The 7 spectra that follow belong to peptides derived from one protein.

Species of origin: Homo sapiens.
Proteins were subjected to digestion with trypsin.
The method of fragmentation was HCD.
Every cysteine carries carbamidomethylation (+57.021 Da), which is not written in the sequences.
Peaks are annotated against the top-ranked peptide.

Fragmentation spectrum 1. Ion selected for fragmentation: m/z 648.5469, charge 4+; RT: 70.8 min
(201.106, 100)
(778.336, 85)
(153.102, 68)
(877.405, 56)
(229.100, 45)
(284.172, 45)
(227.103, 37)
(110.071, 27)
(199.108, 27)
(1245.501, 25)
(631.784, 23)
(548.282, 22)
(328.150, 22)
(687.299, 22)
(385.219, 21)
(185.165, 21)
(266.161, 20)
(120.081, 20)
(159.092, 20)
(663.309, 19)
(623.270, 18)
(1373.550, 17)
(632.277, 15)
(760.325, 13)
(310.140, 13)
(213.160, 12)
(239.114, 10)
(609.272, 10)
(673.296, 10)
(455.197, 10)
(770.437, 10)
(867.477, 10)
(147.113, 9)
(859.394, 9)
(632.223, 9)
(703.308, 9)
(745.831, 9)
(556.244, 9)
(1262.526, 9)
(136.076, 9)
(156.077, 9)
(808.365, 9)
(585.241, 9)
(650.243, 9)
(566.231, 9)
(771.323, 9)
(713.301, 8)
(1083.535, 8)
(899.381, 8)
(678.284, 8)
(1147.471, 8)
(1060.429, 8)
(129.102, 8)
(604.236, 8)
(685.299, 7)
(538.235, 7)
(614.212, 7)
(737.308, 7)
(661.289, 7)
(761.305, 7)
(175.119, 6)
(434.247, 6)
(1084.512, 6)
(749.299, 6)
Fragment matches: y(1)+ +K 147.113; y(2)+ +H 284.172; y(3)+ +T 385.219; y(4)+ +Y 548.282; y(5)+ +D 663.309; y(6)+ +N[Deamidated] 778.336; y(7)+ +V 877.405; b(2)+ +PM 229.100; b(4)+ +PE 455.197; b(5)+ +T 556.244; b(6)+ +F 703.308; y(1)-H2O+ 129.102; y(2)-H2O+ 266.161; y(6)-H2O+ 760.325; y(6)-NH3+ 761.305; y(7)-H2O+ 859.394; b(5)-H2O+ 538.235; b(6)-H2O+ 685.299; a(2)+ 201.106; int IV-CO 185.165; int PE-CO 199.108; int IV 213.160; int PE 227.103; int TH 239.114; int PET-H2O 310.140; int PET 328.150; int PETFWF 808.365; imm. H 110.071; imm. F 120.081; imm. Y 136.076; imm. W 159.092
Best candidate: PMPETFWFHDGQQIVN[Deamidated]DYTHK
Match confidence: confident

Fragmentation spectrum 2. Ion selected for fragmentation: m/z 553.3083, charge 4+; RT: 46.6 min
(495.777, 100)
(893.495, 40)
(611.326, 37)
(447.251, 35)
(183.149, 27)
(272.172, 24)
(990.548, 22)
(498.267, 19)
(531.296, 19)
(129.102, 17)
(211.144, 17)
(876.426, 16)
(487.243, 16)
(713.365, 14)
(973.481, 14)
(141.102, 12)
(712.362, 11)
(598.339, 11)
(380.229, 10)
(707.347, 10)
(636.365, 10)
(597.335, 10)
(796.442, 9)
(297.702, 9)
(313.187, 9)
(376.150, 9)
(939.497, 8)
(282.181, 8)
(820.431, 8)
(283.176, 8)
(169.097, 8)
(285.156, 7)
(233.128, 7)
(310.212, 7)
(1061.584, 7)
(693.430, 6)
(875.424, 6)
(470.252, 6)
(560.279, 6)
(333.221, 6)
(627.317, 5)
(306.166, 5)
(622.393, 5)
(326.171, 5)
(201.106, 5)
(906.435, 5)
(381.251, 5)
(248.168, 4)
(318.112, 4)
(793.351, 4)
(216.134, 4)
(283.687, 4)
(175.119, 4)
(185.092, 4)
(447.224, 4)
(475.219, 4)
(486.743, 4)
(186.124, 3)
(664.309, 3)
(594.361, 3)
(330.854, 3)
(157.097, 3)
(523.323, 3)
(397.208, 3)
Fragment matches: y(1)+ +R 175.119; y(2)+ +P 272.172; y(5)+ +PQN 611.326; y(5)++ 306.166; y(7)+ +GK 796.442; y(8)+ +P 893.495; y(8)++ 447.251; y(9)+ +P 990.548; y(9)++ 495.777; y(9)+++ 330.854; y(10)+ +A 1061.584; y(10)++ 531.296; y(12)++ +PI 636.365; b(2)+ +PS 185.092; b(3)+ +K 313.187; b(3)++ 157.097; b(5)+ +PI 523.323; b(6)+ +V 622.393; b(7)+ +A 693.430; b(9)+ +MD 939.497; b(9)++ 470.252; int AP-CO 141.102; int AP 169.097; int PI-CO 183.149; int GK 186.124; int PI 211.144; int SK 216.134; int PIA 282.181; int PGK 283.176; int PIV 310.212; int AMD 318.112; int DPI 326.171; int PPGK 380.229; int PIVA 381.251; int DPIA 397.208; int PIVAMD 627.317
Best candidate: PSKPIVAMDPIAPPGKPQNPR
Match confidence: confident
Looks chimeric with: MPYDVPEPR/2 at m/z 552.26, with y(4)+ 498.267; y(5)+ 597.335; y(6)+ 712.362; y(7)+ 875.424

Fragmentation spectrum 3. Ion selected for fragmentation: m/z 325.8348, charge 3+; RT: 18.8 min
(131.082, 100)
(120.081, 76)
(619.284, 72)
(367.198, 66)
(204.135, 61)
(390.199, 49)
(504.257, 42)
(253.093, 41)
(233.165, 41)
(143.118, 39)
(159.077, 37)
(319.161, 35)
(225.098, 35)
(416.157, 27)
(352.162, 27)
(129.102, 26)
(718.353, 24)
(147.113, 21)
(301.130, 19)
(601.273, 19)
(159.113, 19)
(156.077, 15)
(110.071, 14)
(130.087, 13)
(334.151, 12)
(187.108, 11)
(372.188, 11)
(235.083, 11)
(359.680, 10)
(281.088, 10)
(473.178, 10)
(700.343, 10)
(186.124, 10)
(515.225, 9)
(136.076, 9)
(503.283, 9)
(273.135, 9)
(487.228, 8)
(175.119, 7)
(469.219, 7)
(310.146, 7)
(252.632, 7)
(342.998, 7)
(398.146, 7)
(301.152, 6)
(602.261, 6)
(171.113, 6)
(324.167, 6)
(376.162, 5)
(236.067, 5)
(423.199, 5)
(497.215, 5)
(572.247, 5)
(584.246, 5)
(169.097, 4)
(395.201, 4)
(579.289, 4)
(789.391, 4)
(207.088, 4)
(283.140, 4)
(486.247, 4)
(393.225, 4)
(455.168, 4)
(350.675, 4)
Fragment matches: y(1)+ +K 147.113; y(2)+ +G 204.135; y(3)+ +Y 367.198; y(4)+ +H 504.257; y(4)++ 252.632; y(5)+ +N[Deamidated] 619.284; y(5)++ 310.146; y(6)+ +V 718.353; y(6)++ 359.680; y(7)+ +A 789.391; y(7)++ 395.201; b(2)+ +VS 187.108; y(1)-H2O+ 129.102; y(1)-NH3+ 130.087; y(2)-H2O+ 186.124; y(4)-H2O+ 486.247; y(4)-NH3+ 487.228; y(5)-NH3+ 602.261; b(2)-H2O+ 169.097; a(2)+ 159.113; int VN[Deamidated]H 352.162; int N[Deamidated]HY 416.157; int AVN[Deamidated]H 423.199; int N[Deamidated]HYG 473.178; int VN[Deamidated]HY 515.225; imm. H 110.071; imm. Y 136.076
Best candidate: VSAVN[Deamidated]HYGK
Match confidence: confident

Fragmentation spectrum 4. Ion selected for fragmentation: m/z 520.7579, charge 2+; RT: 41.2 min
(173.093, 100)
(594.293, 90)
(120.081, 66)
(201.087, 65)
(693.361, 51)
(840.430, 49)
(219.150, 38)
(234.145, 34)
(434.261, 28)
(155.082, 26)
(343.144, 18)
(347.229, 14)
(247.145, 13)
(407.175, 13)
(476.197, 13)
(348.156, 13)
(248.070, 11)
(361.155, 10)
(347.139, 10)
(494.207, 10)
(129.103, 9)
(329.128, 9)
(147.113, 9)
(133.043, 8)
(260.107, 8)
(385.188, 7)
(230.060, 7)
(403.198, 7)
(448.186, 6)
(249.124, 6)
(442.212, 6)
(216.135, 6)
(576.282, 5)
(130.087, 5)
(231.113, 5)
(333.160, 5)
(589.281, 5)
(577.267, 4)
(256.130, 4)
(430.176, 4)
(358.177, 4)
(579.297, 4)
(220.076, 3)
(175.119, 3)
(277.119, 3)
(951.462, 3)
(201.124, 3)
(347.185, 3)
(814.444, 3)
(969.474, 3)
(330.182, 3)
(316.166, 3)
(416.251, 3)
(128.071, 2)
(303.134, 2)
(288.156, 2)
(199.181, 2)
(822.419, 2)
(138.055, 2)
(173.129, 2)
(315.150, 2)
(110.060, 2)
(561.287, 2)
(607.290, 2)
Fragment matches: y(1)+ +K 147.113; y(2)+ +S 234.145; y(3)+ +I 347.229; y(4)+ +S 434.261; y(5)+ +C 594.293; y(6)+ +V 693.361; y(6)++ 347.185; y(7)+ +F 840.430; y(8)+ +E 969.474; b(2)+ +AE 201.087; b(3)+ +F 348.156; y(1)-H2O+ 129.103; y(1)-NH3+ 130.087; y(2)-H2O+ 216.135; y(4)-H2O+ 416.251; y(5)-H2O+ 576.282; y(5)-NH3+ 577.267; y(7)-H2O+ 822.419; y(8)-H2O+ 951.462; a(2)+ 173.093; int SI-CO 173.129; int SI 201.124; int FV-CO 219.150; int CS-CO 220.076; int CS-H2O 230.060; int FV 247.145; int CS 248.070; int EF-CO 249.124; int VC 260.107; int EF 277.119; int SIS 288.156; int VCS-H2O 329.128; int CSI-H2O 343.144; int VCS 347.139; int CSI 361.155; int FVC 407.175; int CSIS 448.186; int FVCS 494.207; imm. F 120.081; imm. C(cam) 133.043
Best candidate: AEFVCSISK
Match confidence: confident

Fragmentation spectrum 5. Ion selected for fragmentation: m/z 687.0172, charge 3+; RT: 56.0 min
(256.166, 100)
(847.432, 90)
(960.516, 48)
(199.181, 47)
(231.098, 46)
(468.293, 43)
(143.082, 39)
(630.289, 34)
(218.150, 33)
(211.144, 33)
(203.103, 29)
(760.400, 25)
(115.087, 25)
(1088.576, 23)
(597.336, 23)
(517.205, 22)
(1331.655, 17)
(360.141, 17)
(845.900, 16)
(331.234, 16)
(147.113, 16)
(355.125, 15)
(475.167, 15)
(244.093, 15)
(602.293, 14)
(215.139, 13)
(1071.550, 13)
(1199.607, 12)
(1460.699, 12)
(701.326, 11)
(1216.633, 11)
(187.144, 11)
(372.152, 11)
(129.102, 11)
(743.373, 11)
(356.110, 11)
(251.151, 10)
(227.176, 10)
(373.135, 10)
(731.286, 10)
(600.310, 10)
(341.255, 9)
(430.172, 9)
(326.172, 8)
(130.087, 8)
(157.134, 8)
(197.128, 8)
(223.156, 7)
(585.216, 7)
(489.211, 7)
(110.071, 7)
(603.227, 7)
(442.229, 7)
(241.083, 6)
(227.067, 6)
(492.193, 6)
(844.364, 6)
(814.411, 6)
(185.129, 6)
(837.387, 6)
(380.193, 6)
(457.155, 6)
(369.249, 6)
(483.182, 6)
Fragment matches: y(1)+ +K 147.113; y(2)+ +A 218.150; y(3)+ +I 331.234; y(4)+ +H 468.293; y(5)+ +E 597.336; y(6)+ +Y 760.400; y(7)+ +S 847.432; y(8)+ +L 960.516; y(9)+ +Q 1088.576; y(10)+ +Q 1216.633; y(11)+ +N[Deamidated] 1331.655; y(12)+ +E 1460.699; y(14)++ +TE 845.900; b(2)+ +AA 143.082; b(3)+ +L 256.166; b(4)+ +I 369.249; y(1)-H2O+ 129.102; y(1)-NH3+ 130.087; y(6)-NH3+ 743.373; y(9)-NH3+ 1071.550; y(10)-NH3+ 1199.607; y(10)-NH3++ 600.310; y(14)-NH3++ 837.387; a(2)+ 115.087; a(4)+ 341.255; int AL-CO 157.134; int AL 185.129; int IT-CO 187.144; int IT-H2O 197.128; int LI-CO 199.181; int TE-CO 203.103; int IT 215.139; int HI-CO 223.156; int LI 227.176; int TE 231.098; int N[Deamidated]Q 244.093; int HI 251.151; int EN[Deamidated]Q-H2O 355.125; int TEE 360.141; int N[Deamidated]QQ 372.152; int EN[Deamidated]Q 373.135; int EHI 380.193; int YEH 430.172; int TEEN[Deamidated] 475.167; int SYEH 517.205; imm. H 110.071
Best candidate: AALITEEN[Deamidated]QQLSYEHIAK
Match confidence: probable

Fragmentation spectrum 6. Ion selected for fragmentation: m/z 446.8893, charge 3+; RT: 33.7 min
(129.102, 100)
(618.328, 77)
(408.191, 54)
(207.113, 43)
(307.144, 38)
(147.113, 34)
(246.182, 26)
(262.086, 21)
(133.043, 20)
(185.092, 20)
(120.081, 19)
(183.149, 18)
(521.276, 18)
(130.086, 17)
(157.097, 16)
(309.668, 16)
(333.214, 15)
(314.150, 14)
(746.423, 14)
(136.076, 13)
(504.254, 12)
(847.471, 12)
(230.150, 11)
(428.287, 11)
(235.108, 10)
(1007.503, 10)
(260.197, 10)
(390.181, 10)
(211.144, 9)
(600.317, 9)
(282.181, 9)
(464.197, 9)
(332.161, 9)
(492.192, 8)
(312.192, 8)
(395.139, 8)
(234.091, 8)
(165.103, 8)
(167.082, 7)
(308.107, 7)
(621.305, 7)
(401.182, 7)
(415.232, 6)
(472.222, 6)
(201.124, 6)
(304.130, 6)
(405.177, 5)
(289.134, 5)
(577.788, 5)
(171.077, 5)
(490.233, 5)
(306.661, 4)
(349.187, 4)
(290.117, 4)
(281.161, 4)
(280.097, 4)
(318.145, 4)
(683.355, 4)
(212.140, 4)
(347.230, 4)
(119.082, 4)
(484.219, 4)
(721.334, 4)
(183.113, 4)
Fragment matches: y(1)+ +K 147.113; y(2)+ +C 307.144; y(3)+ +T 408.191; y(4)+ +I 521.276; y(5)+ +P 618.328; y(5)++ 309.668; y(6)+ +K 746.423; y(7)+ +T 847.471; y(8)+ +C 1007.503; y(8)++ 504.254; y(9)++ +F 577.788; y(10)++ +S 621.305; b(2)+ +PS 185.092; b(3)+ +F 332.161; b(4)+ +C 492.192; b(6)+ +TK 721.334; y(1)-H2O+ 129.102; y(1)-NH3+ 130.086; y(2)-H2O+ 289.134; y(2)-NH3+ 290.117; y(3)-H2O+ 390.181; y(5)-H2O+ 600.317; y(7)-H2O++ 415.232; b(2)-H2O+ 167.082; b(3)-H2O+ 314.150; b(7)-NH3++ 401.182; a(2)+ 157.097; a(4)+ 464.197; int PI-CO 183.149; int SF-CO 207.113; int PI 211.144; int TK-H2O 212.140; int TK 230.150; int CT-CO 234.091; int SF 235.108; int CT 262.086; int FC 308.107; int PIT 312.192; int SFC 395.139; int PITC 472.222; imm. F 120.081; imm. C(cam) 133.043
Best candidate: PSFCTKPITCK
Match confidence: confident

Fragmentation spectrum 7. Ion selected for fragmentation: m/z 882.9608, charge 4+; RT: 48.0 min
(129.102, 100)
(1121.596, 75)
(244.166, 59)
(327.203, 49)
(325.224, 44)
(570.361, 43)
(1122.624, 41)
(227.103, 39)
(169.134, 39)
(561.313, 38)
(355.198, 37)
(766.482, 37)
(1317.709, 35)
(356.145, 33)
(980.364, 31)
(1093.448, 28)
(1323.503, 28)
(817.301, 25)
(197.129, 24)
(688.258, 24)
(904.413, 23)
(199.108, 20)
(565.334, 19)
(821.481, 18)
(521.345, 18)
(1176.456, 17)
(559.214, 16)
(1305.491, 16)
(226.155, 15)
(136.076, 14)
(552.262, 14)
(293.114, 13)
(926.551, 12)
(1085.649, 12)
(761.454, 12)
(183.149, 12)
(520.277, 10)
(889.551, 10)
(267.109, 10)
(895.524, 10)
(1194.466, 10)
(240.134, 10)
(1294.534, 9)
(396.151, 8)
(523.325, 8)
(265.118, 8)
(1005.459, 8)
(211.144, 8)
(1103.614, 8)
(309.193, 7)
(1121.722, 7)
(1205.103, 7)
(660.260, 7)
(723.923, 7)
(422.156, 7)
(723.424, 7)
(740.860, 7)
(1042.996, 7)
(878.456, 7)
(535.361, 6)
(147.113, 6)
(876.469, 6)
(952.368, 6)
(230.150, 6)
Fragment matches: y(1)+ +K 147.113; y(2)+ +P 244.166; y(5)+ +PTK 570.361; y(7)+ +PV 766.482; y(8)+ +E 895.524; y(10)++ +PE 561.313; y(13)++ +KPV 723.424; y(15)++ +PV 821.481; y(17)++ +PI 926.551; b(2)+ +YE 293.114; b(3)+ +E 422.156; b(4)+ +H 559.214; b(5)+ +E 688.258; b(6)+ +E 817.301; b(7)+ +Y 980.364; b(8)+ +I 1093.448; y(1)-H2O+ 129.102; y(2)-H2O+ 226.155; y(10)-H2O+ 1103.614; a(2)+ 265.118; a(5)+ 660.260; a(7)+ 952.368; prec-H2O++++ 878.456; int PTK-H2O 309.193; int PVK 325.224; int PTK 327.203; int PEK 355.198; int EPE 356.145; int EEH 396.151; int PVKPV 521.345; int PVPTK 523.325; int PIPVK 535.361; int PVPEE 552.262; int PEKPI 565.334; imm. Y 136.076; y(13)++ isotope 723.923
Best candidate: YEEHEEYITEPEKPIPVKPVPEEPVPTKPK
Match confidence: confident

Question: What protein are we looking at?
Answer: Titin (TTN, Q8WZ42).